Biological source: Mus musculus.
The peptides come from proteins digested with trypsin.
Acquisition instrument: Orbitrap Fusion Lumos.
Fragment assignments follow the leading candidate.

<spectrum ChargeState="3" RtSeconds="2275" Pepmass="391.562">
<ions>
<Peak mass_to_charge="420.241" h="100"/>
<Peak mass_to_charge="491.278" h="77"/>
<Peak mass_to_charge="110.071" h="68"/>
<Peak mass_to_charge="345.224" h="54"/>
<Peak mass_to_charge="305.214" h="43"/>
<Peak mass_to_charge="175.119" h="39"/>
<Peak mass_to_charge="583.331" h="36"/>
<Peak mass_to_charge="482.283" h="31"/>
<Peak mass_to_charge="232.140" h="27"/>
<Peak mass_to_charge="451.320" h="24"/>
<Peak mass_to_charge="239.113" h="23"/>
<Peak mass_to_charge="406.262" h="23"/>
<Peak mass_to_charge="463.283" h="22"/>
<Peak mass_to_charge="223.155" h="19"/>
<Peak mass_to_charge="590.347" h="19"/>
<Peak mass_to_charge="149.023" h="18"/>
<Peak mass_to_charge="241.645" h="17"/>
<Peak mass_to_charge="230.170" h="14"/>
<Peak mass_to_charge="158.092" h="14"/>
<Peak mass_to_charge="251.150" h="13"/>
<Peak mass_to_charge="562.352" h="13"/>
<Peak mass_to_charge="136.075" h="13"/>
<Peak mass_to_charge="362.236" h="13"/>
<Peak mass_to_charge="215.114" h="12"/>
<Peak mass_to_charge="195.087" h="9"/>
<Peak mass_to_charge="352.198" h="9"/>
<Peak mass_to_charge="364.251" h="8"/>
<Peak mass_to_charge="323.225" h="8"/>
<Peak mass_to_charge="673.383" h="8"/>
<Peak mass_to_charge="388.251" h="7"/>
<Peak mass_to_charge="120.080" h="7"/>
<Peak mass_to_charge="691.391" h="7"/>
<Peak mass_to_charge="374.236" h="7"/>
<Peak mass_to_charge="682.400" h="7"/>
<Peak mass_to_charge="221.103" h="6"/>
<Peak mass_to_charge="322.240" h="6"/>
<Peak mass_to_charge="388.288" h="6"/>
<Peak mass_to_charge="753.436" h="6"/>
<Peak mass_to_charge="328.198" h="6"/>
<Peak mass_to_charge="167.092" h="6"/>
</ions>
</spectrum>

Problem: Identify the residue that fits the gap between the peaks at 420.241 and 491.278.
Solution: Spacing 71.037 -> alanine (A), residue mass 71.037.

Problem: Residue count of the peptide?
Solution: Number of residues: 8.

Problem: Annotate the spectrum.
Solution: 175.119 y1; 232.140 y2; 345.224 y3; 482.283 y4; 241.645 y4++; 583.331 y5; 682.400 y6; 753.436 y7; 420.241 b1; 491.278 b2; 590.347 b3; 691.391 b4; 158.092 y1-NH3; 215.114 y2-NH3; 328.198 y3-NH3; 673.383 b4-H2O; 463.283 a2; 562.352 a3; 221.103 TH-H2O internal; 223.155 HI-CO internal; 239.113 TH internal; 251.150 HI internal; 352.198 THI internal; 110.071 H immonium; 305.214 intact tag

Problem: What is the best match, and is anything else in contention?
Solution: (tmtpro)-DAVTHIGR
ID confidence: 99%

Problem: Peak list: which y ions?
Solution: y1, y2, y3, y4, y5, y6 and y7.

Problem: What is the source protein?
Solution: Eukaryotic translation initiation factor 4E (Eif4e, P63073), residues 174 to 181.

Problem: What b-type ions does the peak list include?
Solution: b1, b2, b3 and b4.

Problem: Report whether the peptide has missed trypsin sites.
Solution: No.